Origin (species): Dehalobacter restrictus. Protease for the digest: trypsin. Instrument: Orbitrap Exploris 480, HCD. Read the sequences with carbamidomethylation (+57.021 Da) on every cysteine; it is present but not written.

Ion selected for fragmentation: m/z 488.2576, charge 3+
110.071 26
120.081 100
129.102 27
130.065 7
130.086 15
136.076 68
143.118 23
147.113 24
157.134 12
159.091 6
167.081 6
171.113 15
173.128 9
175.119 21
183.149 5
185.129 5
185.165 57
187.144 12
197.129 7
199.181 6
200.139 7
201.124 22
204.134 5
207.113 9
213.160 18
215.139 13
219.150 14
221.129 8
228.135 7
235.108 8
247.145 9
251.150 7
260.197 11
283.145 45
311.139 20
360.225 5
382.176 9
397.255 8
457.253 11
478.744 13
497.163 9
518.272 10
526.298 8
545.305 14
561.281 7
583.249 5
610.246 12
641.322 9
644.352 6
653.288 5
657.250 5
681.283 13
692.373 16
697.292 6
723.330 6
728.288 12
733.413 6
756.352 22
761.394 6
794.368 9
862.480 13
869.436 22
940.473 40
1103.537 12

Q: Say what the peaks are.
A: 147.113: y1, 260.197: y2, 397.255: y3, 526.298: y4, 641.322: y5, 756.352: y6, 869.436: y7, 940.473: y8, 1103.537: y9, 213.160: b2, 360.225: b3, 129.102: y1-H2O, 130.086: y1-NH3, 185.165: a2, 157.134: int. AL-CO, 185.129: int. AL, 207.113: int. YA-CO, 219.150: int. VF-CO, 235.108: int. YA, 247.145: int. VF, 251.150: int. HI, 283.145: int. FY-CO, 311.139: int. FY, 382.176: int. FYA, 497.163: int. DDEH, 110.071: Imm-H, 120.081: Imm-F, 136.076: Imm-Y

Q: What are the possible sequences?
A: IVFYALDDEHIK, probability 99%